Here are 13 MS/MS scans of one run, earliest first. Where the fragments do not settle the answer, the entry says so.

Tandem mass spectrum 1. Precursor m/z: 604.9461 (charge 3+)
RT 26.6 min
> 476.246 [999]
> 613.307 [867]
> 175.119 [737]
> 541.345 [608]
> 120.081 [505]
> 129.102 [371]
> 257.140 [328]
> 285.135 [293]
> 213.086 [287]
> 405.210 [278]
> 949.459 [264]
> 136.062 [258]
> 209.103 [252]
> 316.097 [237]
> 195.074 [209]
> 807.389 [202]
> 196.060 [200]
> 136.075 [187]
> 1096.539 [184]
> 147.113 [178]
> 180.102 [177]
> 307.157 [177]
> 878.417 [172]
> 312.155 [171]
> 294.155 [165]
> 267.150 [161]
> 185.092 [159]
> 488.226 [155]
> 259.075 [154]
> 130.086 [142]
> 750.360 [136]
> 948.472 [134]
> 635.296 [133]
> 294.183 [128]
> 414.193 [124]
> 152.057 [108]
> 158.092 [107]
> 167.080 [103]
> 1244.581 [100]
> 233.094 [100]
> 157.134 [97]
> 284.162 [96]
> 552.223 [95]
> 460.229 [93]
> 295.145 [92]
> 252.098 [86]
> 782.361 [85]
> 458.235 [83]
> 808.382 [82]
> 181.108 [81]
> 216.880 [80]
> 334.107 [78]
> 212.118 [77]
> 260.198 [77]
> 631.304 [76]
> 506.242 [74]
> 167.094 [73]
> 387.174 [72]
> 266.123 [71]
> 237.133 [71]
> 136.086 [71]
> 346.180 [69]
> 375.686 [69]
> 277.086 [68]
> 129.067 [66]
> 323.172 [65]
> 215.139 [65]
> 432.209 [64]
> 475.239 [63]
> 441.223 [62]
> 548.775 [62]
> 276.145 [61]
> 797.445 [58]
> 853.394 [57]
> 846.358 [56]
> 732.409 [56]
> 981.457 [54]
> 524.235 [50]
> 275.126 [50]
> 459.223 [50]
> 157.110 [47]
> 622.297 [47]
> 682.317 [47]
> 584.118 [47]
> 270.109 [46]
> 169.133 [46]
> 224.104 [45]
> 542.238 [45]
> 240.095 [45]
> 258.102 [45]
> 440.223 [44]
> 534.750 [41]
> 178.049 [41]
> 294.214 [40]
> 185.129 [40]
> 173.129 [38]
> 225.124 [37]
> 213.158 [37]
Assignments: 476.246 y4, 613.307 y5, 175.119 y1, 120.081 immonium F, 257.140 internal HF-CO, 285.135 internal HF, 213.086 b2-CH4SO, 405.210 y3, 949.459 y9, 209.103 internal HA, 316.097 b3-H2O, 807.389 y7, 1096.539 y10, 307.157 y5++, 878.417 y8, 294.155 internal GVH, 267.150 internal FF-CO, 259.075 b2-H2O, 750.360 y6, 158.092 y1-NH3, 552.223 b5-H2O, 295.145 internal FF, 458.235 y4-H2O, 181.108 internal HA-CO, 334.107 b3, 266.123 internal AGH, 237.133 internal VH, 375.686 y6++, 277.086 b2, 129.067 internal AG, 475.239 y9++, 441.223 internal GVHF, 548.775 y10++, 846.358 b7-H2O, 275.126 internal HH, 459.223 y4-NH3, 157.110 y1-H2O, 622.297 y11++, 682.317 y12-NH3++, 270.109 b3-CH4SO
Candidates:
1) EM[Oxidation]GVHFFAAGHHATER 0.99
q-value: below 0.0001 | Residues whose order the peaks leave open: E1-M2, V4-H5, T14-E15

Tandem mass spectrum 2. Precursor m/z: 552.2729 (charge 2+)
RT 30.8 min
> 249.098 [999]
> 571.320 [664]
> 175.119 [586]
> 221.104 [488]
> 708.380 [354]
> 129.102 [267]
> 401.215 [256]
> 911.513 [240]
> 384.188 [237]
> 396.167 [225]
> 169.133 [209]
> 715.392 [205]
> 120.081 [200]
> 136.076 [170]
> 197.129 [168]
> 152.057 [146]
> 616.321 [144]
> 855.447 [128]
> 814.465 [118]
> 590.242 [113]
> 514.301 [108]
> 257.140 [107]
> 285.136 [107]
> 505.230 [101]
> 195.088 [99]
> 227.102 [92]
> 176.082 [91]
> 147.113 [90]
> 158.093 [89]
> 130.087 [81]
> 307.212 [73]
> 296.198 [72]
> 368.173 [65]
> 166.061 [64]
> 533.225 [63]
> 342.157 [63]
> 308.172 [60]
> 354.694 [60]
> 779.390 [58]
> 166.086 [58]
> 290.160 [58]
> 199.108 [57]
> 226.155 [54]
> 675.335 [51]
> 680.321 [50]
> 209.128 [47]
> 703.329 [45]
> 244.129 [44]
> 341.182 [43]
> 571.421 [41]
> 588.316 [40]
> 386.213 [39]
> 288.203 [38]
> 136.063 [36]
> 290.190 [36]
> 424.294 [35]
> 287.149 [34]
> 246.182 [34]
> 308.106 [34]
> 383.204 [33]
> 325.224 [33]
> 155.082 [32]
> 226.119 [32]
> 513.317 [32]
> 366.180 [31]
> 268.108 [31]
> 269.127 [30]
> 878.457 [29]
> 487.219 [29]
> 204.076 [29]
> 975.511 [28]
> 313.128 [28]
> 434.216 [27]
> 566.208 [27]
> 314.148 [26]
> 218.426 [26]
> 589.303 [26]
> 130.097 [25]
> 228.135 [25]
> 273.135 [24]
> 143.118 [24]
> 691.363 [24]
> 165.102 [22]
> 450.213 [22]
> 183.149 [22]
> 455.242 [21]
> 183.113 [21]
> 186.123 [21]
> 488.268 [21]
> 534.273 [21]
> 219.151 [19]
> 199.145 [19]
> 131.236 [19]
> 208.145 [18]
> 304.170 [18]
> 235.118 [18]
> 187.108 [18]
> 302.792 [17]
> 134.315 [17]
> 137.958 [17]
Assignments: 249.098 b2, 571.320 y5, 175.119 y1, 221.104 a2, 708.380 y6, 401.215 y3, 384.188 y3-NH3, 396.167 b3, 120.081 immonium F, 855.447 y7, 590.242 b5, 514.301 y4, 257.140 internal HF-CO, 285.136 internal HF, 505.230 a4, 195.088 internal HG, 227.102 internal PE, 158.093 y1-NH3, 368.173 a3, 533.225 b4, 342.157 internal FHG, 308.172 internal HGL, 354.694 y6++, 199.108 internal PE-CO, 675.335 a6, 703.329 b6, 383.204 y3-H2O, 455.242 internal FHGL
Candidates:
1) [Gln->pyro-Glu]-QHFHGLPER 0.99
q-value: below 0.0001 | Residues whose order the peaks leave open: Q1-H2, P7-E8

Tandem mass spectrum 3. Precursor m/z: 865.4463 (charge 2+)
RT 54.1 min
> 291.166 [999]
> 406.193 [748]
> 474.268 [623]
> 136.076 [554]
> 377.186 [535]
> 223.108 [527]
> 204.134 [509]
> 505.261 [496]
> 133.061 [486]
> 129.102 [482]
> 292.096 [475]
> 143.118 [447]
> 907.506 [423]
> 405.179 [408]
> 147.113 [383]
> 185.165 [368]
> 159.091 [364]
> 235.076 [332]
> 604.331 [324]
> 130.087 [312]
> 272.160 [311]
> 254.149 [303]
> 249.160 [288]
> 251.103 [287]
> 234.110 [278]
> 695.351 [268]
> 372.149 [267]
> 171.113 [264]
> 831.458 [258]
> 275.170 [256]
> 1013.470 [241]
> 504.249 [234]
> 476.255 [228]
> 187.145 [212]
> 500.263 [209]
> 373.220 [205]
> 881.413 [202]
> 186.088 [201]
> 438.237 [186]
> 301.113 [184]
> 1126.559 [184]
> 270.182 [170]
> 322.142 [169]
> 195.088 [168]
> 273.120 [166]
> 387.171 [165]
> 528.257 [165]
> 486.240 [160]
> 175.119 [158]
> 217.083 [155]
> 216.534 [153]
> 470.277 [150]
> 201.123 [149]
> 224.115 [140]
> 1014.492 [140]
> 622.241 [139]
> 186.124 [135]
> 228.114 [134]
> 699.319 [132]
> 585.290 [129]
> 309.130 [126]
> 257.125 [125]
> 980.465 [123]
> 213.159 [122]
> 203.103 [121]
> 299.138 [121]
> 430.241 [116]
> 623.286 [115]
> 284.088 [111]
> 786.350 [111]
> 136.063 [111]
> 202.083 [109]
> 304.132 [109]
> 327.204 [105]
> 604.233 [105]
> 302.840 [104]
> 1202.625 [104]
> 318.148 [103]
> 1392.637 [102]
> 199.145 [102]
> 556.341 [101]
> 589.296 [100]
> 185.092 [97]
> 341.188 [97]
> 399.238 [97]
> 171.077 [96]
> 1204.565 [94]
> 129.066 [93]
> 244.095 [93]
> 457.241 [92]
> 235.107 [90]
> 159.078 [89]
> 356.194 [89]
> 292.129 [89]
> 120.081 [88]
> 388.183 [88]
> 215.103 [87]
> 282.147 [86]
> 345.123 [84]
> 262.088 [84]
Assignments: 291.166 y3, 406.193 y4, 136.076 immonium Y, 204.134 y2, 505.261 y5, 129.102 y1-H2O, 147.113 y1, 604.331 y6, 130.087 y1-NH3, 249.160 a2, 831.458 y9, 1013.470 b11, 500.263 a5, 881.413 b9-H2O, 1126.559 b12, 270.182 internal GIV, 528.257 b5, 186.124 y2-H2O, 699.319 b7, 309.130 internal HGN, 786.350 b8, 327.204 internal GGIV, 1202.625 y13, 388.183 y4-H2O
Candidates:
1) YIGGHGNSIGGIVVDSGK 0.99
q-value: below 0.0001 | Residues whose order the peaks leave open: Y1-H5, G6-N7

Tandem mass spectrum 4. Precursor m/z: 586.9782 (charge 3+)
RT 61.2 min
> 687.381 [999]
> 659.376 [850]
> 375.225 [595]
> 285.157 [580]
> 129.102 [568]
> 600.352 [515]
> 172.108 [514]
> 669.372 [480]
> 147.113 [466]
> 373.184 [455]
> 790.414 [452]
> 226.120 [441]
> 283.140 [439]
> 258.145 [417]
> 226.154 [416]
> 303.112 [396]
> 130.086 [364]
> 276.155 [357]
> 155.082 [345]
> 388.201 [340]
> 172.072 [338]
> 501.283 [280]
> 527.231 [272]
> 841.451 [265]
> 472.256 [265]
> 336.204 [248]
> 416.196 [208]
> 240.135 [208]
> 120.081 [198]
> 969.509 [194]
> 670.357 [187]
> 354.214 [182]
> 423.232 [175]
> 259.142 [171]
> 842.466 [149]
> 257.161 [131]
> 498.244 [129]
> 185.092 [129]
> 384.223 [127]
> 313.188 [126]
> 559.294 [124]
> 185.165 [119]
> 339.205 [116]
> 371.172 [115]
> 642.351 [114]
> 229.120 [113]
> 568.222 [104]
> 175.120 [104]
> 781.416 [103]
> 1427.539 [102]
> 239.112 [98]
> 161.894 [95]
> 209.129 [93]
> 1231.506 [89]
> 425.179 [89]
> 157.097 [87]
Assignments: 687.381 b6, 659.376 y6, 375.225 y3, 285.157 internal GNI, 129.102 y1-H2O, 600.352 b5, 669.372 b6-H2O, 147.113 y1, 373.184 internal PQF, 790.414 y7, 226.120 internal PQ, 283.140 internal PGQ, 258.145 y2-H2O, 226.154 b2, 303.112 internal MGN, 130.086 y1-NH3, 276.155 y2, 155.082 internal PG, 172.072 internal GN, 501.283 b4, 841.451 b8, 472.256 internal PQFV, 336.204 b3-H2O, 416.196 internal MGNI, 120.081 immonium F, 969.509 b9, 670.357 b6-NH3, 354.214 b3, 185.092 internal SP, 384.223 internal GNIV, 642.351 y6-NH3, 229.120 internal VE, 209.129 b2-NH3, 157.097 internal SP-CO
Candidates:
1) KPQFVSPGQMGNIVEK 0.99
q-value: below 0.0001 | Residues whose order the peaks leave open: K1-P2, P7-G8, G11-I13

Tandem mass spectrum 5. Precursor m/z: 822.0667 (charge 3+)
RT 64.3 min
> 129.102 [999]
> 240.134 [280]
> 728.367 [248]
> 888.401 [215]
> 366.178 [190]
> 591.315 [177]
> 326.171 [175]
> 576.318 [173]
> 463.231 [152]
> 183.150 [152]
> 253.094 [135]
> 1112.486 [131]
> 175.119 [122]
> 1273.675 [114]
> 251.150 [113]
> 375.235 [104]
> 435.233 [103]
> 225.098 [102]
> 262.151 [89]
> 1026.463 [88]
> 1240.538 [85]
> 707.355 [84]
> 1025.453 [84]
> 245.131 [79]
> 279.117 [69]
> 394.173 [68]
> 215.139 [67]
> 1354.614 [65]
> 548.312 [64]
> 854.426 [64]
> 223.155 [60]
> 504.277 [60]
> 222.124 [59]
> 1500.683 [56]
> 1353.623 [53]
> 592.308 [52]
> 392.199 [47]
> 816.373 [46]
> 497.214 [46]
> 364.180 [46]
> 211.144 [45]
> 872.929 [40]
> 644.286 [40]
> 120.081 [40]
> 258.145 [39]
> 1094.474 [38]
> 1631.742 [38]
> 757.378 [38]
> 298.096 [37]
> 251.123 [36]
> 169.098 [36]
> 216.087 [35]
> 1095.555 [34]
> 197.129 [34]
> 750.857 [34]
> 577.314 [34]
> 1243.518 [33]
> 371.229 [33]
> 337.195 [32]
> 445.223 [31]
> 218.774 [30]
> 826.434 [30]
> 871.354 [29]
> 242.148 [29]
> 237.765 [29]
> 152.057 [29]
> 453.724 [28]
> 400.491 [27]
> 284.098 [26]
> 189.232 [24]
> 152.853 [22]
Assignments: 240.134 b2-H2O, 728.367 y6, 888.401 y7, 366.178 internal LDH, 591.315 y5, 326.171 internal PLD, 463.231 internal PLDH, 1112.486 y9, 175.119 y1, 375.235 y3, 262.151 y2, 1026.463 y8 isotope, 1240.538 y10, 707.355 internal PLDHLM, 1025.453 y8, 504.277 y4, 1500.683 y12, 1353.623 y11, 392.199 internal LMF, 816.373 y13++, 497.214 internal DHLM, 872.929 y14++, 120.081 immonium F, 258.145 b2, 1094.474 y9-H2O, 1631.742 y13, 169.098 b3-H2O++, 750.857 y12++
Candidates:
1) EKPLDHLMFIQSHC[Carbamidomethyl]HSEISR 0.99
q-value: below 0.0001 | Residues whose order the peaks leave open: E1-K2, P3-H6

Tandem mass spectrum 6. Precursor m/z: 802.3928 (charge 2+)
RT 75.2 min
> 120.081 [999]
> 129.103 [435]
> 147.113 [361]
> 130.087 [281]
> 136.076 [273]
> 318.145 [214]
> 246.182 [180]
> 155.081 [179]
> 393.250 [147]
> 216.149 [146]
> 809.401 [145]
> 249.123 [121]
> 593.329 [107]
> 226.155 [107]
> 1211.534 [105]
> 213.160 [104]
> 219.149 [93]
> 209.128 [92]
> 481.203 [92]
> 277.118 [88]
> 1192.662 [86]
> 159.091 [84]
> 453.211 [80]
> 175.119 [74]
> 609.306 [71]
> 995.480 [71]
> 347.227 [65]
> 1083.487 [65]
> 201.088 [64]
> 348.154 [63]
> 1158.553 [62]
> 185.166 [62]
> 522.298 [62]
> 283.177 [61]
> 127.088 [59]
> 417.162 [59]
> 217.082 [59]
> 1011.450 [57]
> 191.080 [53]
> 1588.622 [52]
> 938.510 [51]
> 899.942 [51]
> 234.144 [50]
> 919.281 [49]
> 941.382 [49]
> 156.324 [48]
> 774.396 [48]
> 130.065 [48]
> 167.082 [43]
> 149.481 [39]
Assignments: 120.081 immonium F, 129.103 y1-H2O, 147.113 y1, 130.087 y1-NH3, 136.076 immonium Y, 318.145 internal PGY, 246.182 y2, 155.081 internal PG, 393.250 y3, 809.401 y7, 249.123 internal EF-CO, 593.329 y5, 226.155 b2, 1211.534 b10, 209.128 b2-NH3, 277.118 internal EF, 159.091 immonium W, 609.306 b5, 995.480 y8, 201.088 internal EA, 348.154 internal AEF, 1158.553 y9, 522.298 y4, 283.177 b3, 127.088 internal PG-CO, 417.162 internal SEAE, 217.082 internal SE, 1011.450 b8
Candidates:
1) KPGYYWSEAEFVK 0.99
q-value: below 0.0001 | Residues whose order the peaks leave open: K1-P2, S7-E8

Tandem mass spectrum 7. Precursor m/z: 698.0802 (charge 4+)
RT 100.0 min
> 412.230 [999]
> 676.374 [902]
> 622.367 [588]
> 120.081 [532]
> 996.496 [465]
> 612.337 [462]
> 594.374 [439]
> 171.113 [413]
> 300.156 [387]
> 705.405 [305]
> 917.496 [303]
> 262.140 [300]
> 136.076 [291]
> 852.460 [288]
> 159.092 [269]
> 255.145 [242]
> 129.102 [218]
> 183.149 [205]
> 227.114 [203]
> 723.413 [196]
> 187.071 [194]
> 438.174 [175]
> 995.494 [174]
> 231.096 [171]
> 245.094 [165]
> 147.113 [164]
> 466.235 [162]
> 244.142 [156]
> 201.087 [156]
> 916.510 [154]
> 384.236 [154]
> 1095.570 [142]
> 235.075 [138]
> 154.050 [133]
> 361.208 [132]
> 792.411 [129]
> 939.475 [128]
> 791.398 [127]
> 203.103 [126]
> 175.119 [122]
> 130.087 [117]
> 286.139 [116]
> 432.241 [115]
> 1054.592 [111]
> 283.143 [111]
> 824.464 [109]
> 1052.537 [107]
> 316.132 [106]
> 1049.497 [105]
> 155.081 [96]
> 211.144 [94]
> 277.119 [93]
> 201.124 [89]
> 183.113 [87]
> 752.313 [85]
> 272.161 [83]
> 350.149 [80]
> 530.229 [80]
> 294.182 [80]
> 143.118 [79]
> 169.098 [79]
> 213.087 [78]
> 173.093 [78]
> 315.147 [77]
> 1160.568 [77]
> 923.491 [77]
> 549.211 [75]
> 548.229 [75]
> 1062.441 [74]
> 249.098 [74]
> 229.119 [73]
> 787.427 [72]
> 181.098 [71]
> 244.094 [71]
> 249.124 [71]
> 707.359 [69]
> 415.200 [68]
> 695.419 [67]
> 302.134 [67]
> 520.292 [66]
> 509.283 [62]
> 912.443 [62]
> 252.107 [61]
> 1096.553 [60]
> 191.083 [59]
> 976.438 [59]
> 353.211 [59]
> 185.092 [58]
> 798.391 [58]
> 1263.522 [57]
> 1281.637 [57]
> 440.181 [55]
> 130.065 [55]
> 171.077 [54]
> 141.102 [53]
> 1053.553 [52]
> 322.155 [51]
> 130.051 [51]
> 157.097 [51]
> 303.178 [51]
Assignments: 412.230 b4, 622.367 b6, 120.081 immonium F, 612.337 y6-CH4SO, 594.374 a6, 705.405 b7-H2O, 262.140 y2, 136.076 immonium Y, 852.460 b8, 159.092 immonium W, 255.145 b5++, 129.102 y1-H2O, 227.114 b2-NH3, 723.413 b7, 438.174 internal HNAD, 147.113 y1, 244.142 b2, 384.236 a4, 361.208 y3, 130.087 y1-NH3, 286.139 internal AVD, 432.241 y4, 824.464 a8, 1052.537 b10, 316.132 internal PM[Oxidation]A, 1049.497 y10-CH4SO, 530.229 internal PM[Oxidation]AVD, 923.491 b9, 415.200 internal PM[Oxidation]AV, 695.419 a7, 302.134 internal TEA, 509.283 b5, 912.443 y9-CH4SO, 976.438 y9, 440.181 internal EFY, 303.178 b6-NH3++
Candidates:
1) SRPAPITEAEFYWQHNADPM[Oxidation]AVDK 0.99
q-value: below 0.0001 | Residues whose order the peaks leave open: S1-R2, P3-A4, F11-H15, N16-M20

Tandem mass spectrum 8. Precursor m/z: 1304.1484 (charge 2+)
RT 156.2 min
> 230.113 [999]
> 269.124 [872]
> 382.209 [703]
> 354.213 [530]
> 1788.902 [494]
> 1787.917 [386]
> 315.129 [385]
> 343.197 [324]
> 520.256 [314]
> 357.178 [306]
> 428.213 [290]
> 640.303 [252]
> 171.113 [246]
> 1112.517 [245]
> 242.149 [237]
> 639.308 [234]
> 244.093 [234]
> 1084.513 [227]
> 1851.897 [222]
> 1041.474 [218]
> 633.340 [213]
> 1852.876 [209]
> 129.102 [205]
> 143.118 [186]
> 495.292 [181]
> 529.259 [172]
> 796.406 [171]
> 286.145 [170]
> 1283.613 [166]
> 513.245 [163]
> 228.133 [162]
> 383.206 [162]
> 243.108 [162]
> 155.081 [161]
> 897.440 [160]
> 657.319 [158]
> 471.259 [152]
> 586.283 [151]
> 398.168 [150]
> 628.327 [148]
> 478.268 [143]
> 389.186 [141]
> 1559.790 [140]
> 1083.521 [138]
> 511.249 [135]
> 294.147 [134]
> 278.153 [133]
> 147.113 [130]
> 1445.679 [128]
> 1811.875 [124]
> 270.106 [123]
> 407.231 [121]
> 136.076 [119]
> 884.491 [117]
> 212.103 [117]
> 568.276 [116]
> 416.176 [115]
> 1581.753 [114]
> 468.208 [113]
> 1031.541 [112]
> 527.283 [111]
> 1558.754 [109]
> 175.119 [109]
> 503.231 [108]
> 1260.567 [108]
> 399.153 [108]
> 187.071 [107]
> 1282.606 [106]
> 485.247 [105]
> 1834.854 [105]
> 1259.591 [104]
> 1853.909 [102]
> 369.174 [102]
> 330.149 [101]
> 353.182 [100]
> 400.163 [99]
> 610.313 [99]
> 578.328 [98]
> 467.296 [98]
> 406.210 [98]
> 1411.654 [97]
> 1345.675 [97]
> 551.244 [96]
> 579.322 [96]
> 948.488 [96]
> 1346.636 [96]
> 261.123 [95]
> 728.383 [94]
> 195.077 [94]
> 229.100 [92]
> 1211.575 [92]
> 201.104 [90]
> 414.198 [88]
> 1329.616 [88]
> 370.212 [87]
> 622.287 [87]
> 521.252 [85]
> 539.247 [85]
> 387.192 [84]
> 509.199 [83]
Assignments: 230.113 b2, 1787.917 y16-CH4SO, 343.197 b3, 639.308 b6-H2O, 1851.897 y16, 129.102 y1-H2O, 657.319 b6, 471.259 b4, 586.283 b5, 294.147 y2, 147.113 y1, 407.231 y3, 884.491 y8-CH4SO, 212.103 b2-H2O, 568.276 b5-H2O, 948.488 y8
Candidates:
1) TQLQDAVPMTLGQEFHAFSVLM[Oxidation]K 0.85
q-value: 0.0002 | Residues whose order the peaks leave open: T1-Q2, P8-F15, H16-V20

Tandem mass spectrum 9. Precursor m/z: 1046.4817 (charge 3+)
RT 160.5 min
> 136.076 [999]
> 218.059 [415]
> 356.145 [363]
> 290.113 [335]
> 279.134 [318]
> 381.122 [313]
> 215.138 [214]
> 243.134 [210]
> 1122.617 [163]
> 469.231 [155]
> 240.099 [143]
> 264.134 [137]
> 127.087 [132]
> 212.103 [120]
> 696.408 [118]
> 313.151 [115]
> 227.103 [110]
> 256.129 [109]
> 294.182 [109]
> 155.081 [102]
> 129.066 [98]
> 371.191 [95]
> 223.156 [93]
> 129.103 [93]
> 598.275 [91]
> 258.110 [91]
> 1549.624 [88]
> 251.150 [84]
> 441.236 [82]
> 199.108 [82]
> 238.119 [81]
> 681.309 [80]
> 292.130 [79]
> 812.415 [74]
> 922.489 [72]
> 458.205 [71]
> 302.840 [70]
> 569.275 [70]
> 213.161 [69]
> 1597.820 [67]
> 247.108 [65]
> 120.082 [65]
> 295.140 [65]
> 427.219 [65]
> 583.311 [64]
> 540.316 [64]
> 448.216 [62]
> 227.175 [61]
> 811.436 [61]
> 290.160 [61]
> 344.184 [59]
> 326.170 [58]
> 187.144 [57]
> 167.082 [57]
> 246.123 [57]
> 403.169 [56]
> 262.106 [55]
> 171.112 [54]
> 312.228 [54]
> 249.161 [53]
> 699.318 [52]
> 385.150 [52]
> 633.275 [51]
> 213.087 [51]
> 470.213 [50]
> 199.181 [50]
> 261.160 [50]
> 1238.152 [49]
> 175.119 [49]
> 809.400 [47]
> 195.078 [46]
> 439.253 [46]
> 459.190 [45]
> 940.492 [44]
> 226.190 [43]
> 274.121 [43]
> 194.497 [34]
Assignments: 136.076 immonium Y, 356.145 internal PEE, 279.134 y2, 469.231 internal PEEI, 127.087 a2, 256.129 b3, 155.081 b2, 371.191 internal LEQ, 598.275 internal PEEIE, 1549.624 b14, 238.119 b3-H2O, 569.275 b6-CH4SO, 120.082 immonium F, 344.184 internal IET, 326.170 internal IET-H2O, 403.169 b4, 699.318 internal PEEIET, 385.150 b4-H2O, 633.275 b6
Candidates:
1) GPTM[Oxidation]MVDDDTHSFVKPEEIETLLEQYP 0.55
2) GPTMM[Oxidation]VDDDTHSFVKPEEIETLLEQYP 0.05
Too few site-determining ions to place the modification firmly.

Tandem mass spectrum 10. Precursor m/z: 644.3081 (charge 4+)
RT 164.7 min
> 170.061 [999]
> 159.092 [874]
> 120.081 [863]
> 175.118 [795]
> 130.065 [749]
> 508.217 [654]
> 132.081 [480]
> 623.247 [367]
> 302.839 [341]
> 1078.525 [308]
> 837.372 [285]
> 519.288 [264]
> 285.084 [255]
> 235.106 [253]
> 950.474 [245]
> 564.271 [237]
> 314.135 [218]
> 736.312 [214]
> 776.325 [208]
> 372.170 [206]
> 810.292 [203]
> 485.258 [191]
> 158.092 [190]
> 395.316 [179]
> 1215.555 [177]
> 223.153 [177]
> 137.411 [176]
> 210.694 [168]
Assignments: 159.092 immonium W, 120.081 immonium F, 175.118 y1, 508.217 y4, 623.247 y5, 1078.525 y9, 837.372 y7, 235.106 internal FS, 950.474 y8, 314.135 internal PES, 158.092 y1-NH3, 1215.555 y10
Candidates:
1) WDFFSHLPESLHQLTIDMSDR 0.90
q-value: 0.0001 | Residues whose order the peaks leave open: W1-L11, T15-I16, M18-D20

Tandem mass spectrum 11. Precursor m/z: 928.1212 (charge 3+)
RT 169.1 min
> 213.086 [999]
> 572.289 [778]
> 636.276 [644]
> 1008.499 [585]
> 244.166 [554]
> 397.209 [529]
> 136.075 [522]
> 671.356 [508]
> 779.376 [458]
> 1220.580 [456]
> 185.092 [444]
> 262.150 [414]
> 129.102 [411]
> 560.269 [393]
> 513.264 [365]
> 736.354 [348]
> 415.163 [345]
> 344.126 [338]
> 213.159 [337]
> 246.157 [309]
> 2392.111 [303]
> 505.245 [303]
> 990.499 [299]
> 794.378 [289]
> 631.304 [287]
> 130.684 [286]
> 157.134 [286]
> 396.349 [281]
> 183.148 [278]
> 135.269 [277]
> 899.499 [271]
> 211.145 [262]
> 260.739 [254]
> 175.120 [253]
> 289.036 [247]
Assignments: 572.289 y5-CH4SO, 636.276 y5, 1008.499 b9, 244.166 y2, 397.209 internal PLAD, 136.075 immonium Y, 671.356 y6-CH4SO, 1220.580 b11, 129.102 y1-H2O, 560.269 b5, 415.163 internal PDMA, 344.126 internal PDM, 2392.111 b22, 505.245 y4, 990.499 b9-H2O, 794.378 b7, 631.304 internal PLADYA
Candidates:
1) YPLADYALTPDMAIVDANLVMNM[Oxidation]PK 0.85
2) YPLADYALTPDMAIVDANLVM[Oxidation]NMPK 0.05
Too few site-determining ions to place the modification firmly.
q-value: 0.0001 | Residues whose order the peaks leave open: Y1-D5, Y6-A7, L8-T9, P10-D11, M12-V20, P24-K25

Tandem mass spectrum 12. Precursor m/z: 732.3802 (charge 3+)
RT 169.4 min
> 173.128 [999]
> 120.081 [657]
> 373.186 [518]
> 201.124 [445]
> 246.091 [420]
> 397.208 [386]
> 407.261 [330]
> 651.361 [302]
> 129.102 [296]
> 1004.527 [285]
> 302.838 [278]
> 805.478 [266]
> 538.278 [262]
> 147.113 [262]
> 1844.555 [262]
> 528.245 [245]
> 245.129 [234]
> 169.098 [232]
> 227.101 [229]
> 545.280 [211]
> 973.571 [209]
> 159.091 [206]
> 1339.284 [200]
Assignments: 173.128 a2, 120.081 immonium F, 373.186 internal PFQ, 201.124 b2, 246.091 internal MN, 397.208 internal PALD, 407.261 y3, 129.102 y1-H2O, 805.478 y7, 147.113 y1, 528.245 b5-NH3, 245.129 internal PF, 169.098 internal PA, 545.280 b5, 973.571 y9
Candidates:
1) SLMNVPFQMSSPALDAVFLK 0.90
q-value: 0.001 | Residues whose order the peaks leave open: S1-L2, M3-V5, P6-S11, P12-A13, L14-V17, F18-L19

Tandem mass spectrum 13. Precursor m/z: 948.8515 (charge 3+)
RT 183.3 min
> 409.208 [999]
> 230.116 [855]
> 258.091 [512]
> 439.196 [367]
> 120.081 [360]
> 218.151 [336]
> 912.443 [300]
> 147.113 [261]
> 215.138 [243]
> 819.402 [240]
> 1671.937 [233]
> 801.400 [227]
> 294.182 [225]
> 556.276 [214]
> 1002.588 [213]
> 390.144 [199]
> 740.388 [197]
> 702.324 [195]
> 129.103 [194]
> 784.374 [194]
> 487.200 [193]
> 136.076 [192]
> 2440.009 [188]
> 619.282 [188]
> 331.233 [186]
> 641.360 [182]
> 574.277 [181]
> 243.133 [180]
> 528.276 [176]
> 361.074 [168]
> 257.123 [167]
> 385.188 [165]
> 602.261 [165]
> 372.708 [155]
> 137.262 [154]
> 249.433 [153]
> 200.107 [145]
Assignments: 409.208 internal PPVD, 439.196 b5-NH3, 120.081 immonium F, 218.151 y2, 147.113 y1, 819.402 b8, 801.400 b8-H2O, 294.182 internal PPV, 556.276 internal PPVDF, 1002.588 y10, 702.324 b7-H2O, 129.103 y1-H2O, 136.076 immonium Y, 619.282 b6, 331.233 y3, 257.123 b2, 385.188 b4, 602.261 b6-NH3
Candidates:
1) QQAGAYTVIEIPPVDFLAGDLTTLIAK 0.90
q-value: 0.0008 | Residues whose order the peaks leave open: A3-G4, A5-Y6, T7-V8, I9-L17, A18-L24

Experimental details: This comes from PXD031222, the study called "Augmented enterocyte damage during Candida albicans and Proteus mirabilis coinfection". Species listed for the study: Candida albicans and Proteus mirabilis HI4320. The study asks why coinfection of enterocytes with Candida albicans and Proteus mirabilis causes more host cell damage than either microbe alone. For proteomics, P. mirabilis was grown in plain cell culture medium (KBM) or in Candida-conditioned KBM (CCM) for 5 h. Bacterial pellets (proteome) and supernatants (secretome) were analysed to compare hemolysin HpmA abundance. The sample: strain: HI4320; medium: KBM cell culture medium; treatment: none (unconditioned medium); time: 5 h. Protein digestion was performed with trypsin. The measurements were made on Q Exactive HF.